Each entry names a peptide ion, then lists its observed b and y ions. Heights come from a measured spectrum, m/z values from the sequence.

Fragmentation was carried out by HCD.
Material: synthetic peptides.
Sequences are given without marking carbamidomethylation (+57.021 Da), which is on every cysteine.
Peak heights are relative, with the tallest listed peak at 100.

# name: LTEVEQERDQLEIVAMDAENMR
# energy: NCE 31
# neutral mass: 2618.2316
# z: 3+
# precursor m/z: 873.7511
m/z	Intensität	Zuordnung
175.119	60	y1
215.139	60	b2
306.159	4	y2
344.182	39	b3
420.202	36	y3
433.678	2	y7^2
443.250	9	b4
493.251	12	b8^2
518.731	2	y9^2
614.794	22	b10^2
620.282	64	y5
639.794	2	y11^2
671.336	14	b11^2
735.309	55	y6
735.857	29	b12^2
792.399	10	b13^2
817.879	11	y14^2
841.933	1	b14^2
866.349	79	y7
937.387	100	y8
960.451	12	y16^2
985.495	22	b8
1024.480	6	y17^2
1036.455	51	y9
1089.002	14	y18^2
1100.522	18	b9
1100.526	18	b19^2
1138.536	19	y19^2
1149.539	13	y10
1203.057	10	y20^2
1253.581	1	y21^2
1278.582	2	y11
1341.664	9	b11
1470.707	20	b12
1583.791	5	b13
1682.859	2	b14
1753.897	2	b15

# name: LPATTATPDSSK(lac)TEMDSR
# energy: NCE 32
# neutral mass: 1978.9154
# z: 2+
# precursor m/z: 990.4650
m/z	Intensität	Zuordnung
175.119	13	y1
211.144	20	b2
262.151	48	y2
282.181	18	b3
377.178	7	y3
383.229	10	b4
484.277	5	b5
508.218	9	y4
555.314	10	b6
637.261	3	y5
656.361	14	b7
662.788	7	y11^2
672.338	1	b13^2
713.312	9	y12^2
738.309	5	y6
748.830	2	y13^2
849.878	1	y15^2
868.441	2	b9
933.923	8	y17^2
938.425	4	y7
1025.457	7	y8
1112.489	19	y9
1324.568	100	y11
1425.616	24	y12
1472.712	1	b14
1496.653	19	y13
1597.701	19	y14
1698.749	9	y15
1718.779	1	b16
1769.786	7	y16

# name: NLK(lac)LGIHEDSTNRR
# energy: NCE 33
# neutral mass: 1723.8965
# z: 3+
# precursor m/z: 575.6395
m/z	Intensität	Zuordnung
175.119	11	y1
228.134	9	b2
317.175	8	y5^2
331.220	1	y2
374.688	3	y6^2
428.250	22	b3
439.210	2	y7^2
507.739	12	y8^2
541.334	1	b4
546.311	2	y4
564.281	7	y9^2
592.792	68	y10^2
598.356	1	b5
633.343	14	y5
640.828	12	b11^2
649.334	100	y11^2
748.370	4	y6
749.392	98	y12^2
805.934	7	y13^2
877.412	1	y7
1014.471	1	y8
1092.568	1	b9

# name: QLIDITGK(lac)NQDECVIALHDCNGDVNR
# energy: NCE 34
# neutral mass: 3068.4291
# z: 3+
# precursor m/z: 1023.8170
m/z	Intensität	Zuordnung
175.119	71	y1
242.150	100	b2
289.162	19	y2
355.234	35	b3
388.230	91	y3
470.261	35	b4
471.269	18	b8^2
560.279	30	y5
674.322	15	y6
741.414	24	b7
943.910	18	y16^2

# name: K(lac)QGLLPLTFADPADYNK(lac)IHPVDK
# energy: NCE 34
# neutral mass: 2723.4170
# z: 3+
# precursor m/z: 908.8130
m/z	Intensität	Zuordnung
147.113	10	y1
262.140	29	y2
329.182	59	b2
355.216	5	b6^2
361.208	8	y3
386.203	55	b3
458.261	97	y4
462.282	5	b8^2
499.287	42	b4
593.317	3	y9^2
595.320	43	y5
612.372	48	b5
686.349	2	y11^2
708.404	15	y6
709.424	8	b6
734.875	37	y12^2
792.389	3	y13^2
822.508	9	b7
827.907	5	y14^2
908.520	14	y7
923.556	11	b8
951.965	3	y16^2
1022.563	14	y8
1057.034	13	y18^2
1070.625	2	b9
1113.576	3	y19^2
1185.626	27	y9
1256.688	8	b11
1289.663	3	b22^2
1300.653	26	y10
1371.690	13	y11
1468.743	100	y12
1583.770	19	y13
1654.807	16	y14
1801.875	8	y15

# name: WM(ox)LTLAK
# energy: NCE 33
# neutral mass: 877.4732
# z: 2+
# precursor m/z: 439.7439
m/z	Intensität	Zuordnung
147.113	100	y1
218.150	93	y2
331.234	44	y3
334.122	36	b2
432.282	76	y4
447.206	7	b3
545.366	74	y5
548.254	10	b4
692.401	74	y6

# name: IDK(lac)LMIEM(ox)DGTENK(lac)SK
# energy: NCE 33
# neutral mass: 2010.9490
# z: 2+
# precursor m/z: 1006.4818
m/z	Intensität	Zuordnung
147.113	3	y1
229.118	3	b2
234.145	6	y2
429.234	100	b3
434.261	10	y3
542.318	16	b4
548.304	17	y4
673.359	10	b5
677.346	7	y5
778.394	5	y6
835.416	26	y7
933.429	2	b15^2
950.443	12	y8
1097.478	12	y9
1226.521	26	y10
1339.605	21	y11
1470.645	20	y12
1583.729	6	y13

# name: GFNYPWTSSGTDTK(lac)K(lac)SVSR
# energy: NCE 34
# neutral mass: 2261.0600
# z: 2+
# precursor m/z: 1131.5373
m/z	Intensität	Zuordnung
175.119	65	y1
205.097	58	b2
262.151	20	y2
319.140	71	b3
448.251	45	y4
482.203	14	b4
648.367	35	y5
848.484	15	y6
890.939	20	y15^2
949.531	71	y7
1064.558	19	y8
1165.606	16	y9
1222.627	62	y10
1309.659	80	y11
1396.691	96	y12
1497.739	86	y13
1683.818	22	y14
1780.871	100	y15

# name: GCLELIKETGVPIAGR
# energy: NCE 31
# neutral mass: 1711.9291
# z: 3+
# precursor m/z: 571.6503
m/z	Intensität	Zuordnung
175.119	25	y1
218.059	15	b2
232.140	4	y2
257.161	58	y5^2
303.178	19	y3
306.695	1	y6^2
331.143	6	b3
385.730	1	y8^2
416.262	15	y4
450.251	1	y9^2
460.186	2	b4
513.314	100	y5
522.773	1	b9^2
551.284	7	b10^2
573.270	9	b5
612.383	1	y6
627.382	1	y12^2
669.404	9	y7
686.354	6	b6
691.904	7	y13^2
741.405	1	b14^2
748.446	11	y14^2
770.452	5	y8
899.495	8	y9
943.492	4	b8
1027.589	4	y10
1101.561	6	b10
1140.674	1	y11
1200.629	3	b11

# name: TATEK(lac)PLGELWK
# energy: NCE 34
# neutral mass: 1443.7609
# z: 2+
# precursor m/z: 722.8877
m/z	Intensität	Zuordnung
147.113	8	y1
173.092	19	b2
274.140	6	b3
333.192	12	y2
373.216	1	y6^2
403.182	3	b4
421.742	3	y7^2
446.276	8	y3
521.800	8	y8^2
575.319	2	y4
603.298	2	b5
632.340	14	y5
700.351	1	b6
745.424	6	y6
813.435	1	b7
842.477	100	y7
870.457	1	b8
999.499	1	b9
1042.593	22	y8
1171.636	8	y9
1272.683	9	y10
1343.721	1	y11

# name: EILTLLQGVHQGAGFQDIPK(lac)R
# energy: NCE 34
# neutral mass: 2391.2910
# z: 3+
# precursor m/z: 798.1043
m/z	Intensität	Zuordnung
175.119	35	y1
236.648	4	y3^2
243.134	68	b2
356.218	13	b3
375.235	3	y2
414.732	2	y6^2
457.266	13	b4
472.288	100	y3
570.350	5	b5
585.372	81	y4
644.836	3	y11^2
645.364	2	b12^2
700.399	27	y5
713.365	38	y12^2
762.900	2	y13^2
791.410	27	y14^2
828.457	22	y6
855.440	13	y15^2
904.471	2	b17^2
911.982	40	y16^2
961.013	3	b18^2
968.524	24	y17^2
975.526	9	y7
1019.047	32	y18^2
1032.547	35	y8
1075.589	20	y19^2
1103.584	14	y9
1160.606	81	y10
1288.664	43	y11
1425.723	42	y12
1524.792	2	y13
1581.813	16	y14
1709.872	2	y15
1822.956	2	y16

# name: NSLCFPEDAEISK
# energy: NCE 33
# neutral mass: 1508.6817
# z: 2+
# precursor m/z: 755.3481
m/z	Intensität	Zuordnung
147.113	18	y1
202.082	26	b2
234.145	10	y2
315.166	38	b3
347.229	10	y3
444.719	6	y8^2
475.197	6	b4
476.271	9	y4
547.309	14	y5
662.336	8	y6
791.378	8	y7
888.431	100	y8
1035.499	43	y9
1195.530	31	y10
1308.614	9	y11

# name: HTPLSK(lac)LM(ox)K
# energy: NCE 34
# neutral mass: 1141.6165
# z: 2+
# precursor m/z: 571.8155
m/z	Intensität	Zuordnung
147.113	9	y1
239.114	100	b2
294.148	10	y2
407.232	8	y3
449.251	2	b4
452.762	5	y7^2
503.286	2	y8^2
607.348	4	y4
694.380	7	y5
736.399	2	b6
807.464	4	y6
904.517	64	y7
996.518	1	b8
1005.565	7	y8